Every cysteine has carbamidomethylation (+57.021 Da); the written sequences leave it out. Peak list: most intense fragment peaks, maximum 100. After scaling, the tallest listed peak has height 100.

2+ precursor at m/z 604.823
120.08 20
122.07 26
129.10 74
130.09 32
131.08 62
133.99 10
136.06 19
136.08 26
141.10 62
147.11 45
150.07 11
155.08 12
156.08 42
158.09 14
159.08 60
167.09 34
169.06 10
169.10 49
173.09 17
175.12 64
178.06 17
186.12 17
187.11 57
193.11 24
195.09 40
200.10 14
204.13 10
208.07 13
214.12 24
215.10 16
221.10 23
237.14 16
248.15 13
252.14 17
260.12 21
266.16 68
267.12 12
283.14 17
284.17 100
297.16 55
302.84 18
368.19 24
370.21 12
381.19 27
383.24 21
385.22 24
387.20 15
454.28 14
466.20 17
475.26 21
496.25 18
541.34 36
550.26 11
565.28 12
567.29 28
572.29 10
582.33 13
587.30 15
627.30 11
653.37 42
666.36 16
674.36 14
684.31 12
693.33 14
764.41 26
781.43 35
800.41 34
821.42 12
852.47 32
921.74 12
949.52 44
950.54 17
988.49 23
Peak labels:
147.11 y1
284.17 y2
383.24 y3
582.33 y5
653.37 y6
781.43 y7
852.47 y8
949.52 y9
475.26 y9++
159.08 b2
260.12 b3
129.10 y1-H2O
130.09 y1-NH3
266.16 y2-H2O
764.41 y7-NH3
131.08 a2
297.16 int PAQ
368.19 int PAQA
370.21 int AQAV
496.25 int PAQAQ
567.29 int PAQAQA
Assignment: SATPAQAQAVHK
How sure: 99%
Elemental formula: C51H85N17O17 | Matched intensity: 43% | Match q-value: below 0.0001 | Protein match: Triosephosphate isomerase (tpiA, B4F161) | Measured neutral mass: 1207.631 Da

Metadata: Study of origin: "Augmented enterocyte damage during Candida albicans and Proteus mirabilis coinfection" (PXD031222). Species in the dataset: Candida albicans and Proteus mirabilis HI4320. The sample: strain: HI4320; medium: KBM cell culture medium; treatment: none (unconditioned medium); time: 5 h. The digesting enzyme was trypsin. Instrument used: Q Exactive HF.